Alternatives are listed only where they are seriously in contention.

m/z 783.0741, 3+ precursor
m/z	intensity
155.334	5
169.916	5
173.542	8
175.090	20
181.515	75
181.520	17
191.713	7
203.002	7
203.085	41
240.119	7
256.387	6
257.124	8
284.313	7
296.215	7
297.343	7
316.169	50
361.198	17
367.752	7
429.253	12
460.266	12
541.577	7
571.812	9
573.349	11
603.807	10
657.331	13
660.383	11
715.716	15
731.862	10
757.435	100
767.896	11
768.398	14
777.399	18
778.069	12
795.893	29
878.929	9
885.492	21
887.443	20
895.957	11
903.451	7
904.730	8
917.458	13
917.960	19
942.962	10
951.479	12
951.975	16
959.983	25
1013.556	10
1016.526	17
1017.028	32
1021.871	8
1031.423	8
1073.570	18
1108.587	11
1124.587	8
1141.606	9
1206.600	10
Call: MALLQQQHQQQQQPSLVWR, 99%
PTMs: none | Formula: C102H163N33O29S | Bond coverage: 14 of 18 | Protein match: EF-hand domain-containing protein (CHLRE_07g334450v5, A0A2K3DK57) | Organism: Chlamydomonas reinhardtii | Precursor neutral mass: 2346.200 Da | Order taken from the database: H8-Q10, W18-R19
Annotation: y6 757.435, b3 316.169, b2 203.085, y16^2+i 1017.028, b13^2 795.893, y15^2 959.983, y7 885.492, y14-NH3^2 887.443, a2 175.090, precursor-NH3^3 777.399, y2 361.198, y16^2 1016.526, y15-NH3^2+i 951.975, y17^3 715.716, y12^2+i 768.398, y15-NH3^2 951.479, b4 429.253, y3 460.266, y4 573.349, y18^2 1108.587, y12^2 767.896, y5 660.383, y14^2 895.957, y8 1013.556, b12^2 731.862, b10 1206.600, b10^2 603.807, b15-H2O^2 878.929, y9 1141.606, y9-NH3 1124.587, int QQ 257.124

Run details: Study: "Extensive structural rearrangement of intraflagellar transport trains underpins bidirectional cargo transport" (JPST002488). Taxonomy: Chlamydomonas reinhardtii. Conditions of this sample: strain: CC-4422 (dhc1b-3, mt+); genotype: dhc1b-3 temperature-sensitive dynein-2 heavy chain mutant; material: cilia; treatment: 34 °C for 10 hours, in situ DSSO cross-linking; medium: Tris-acetate-phosphate (TAP); extract: DSSO cross-linked peptides, size exclusion chromatography fraction; fraction: SEC C4. Protease used: trypsin. Source instrument: Orbitrap Eclipse.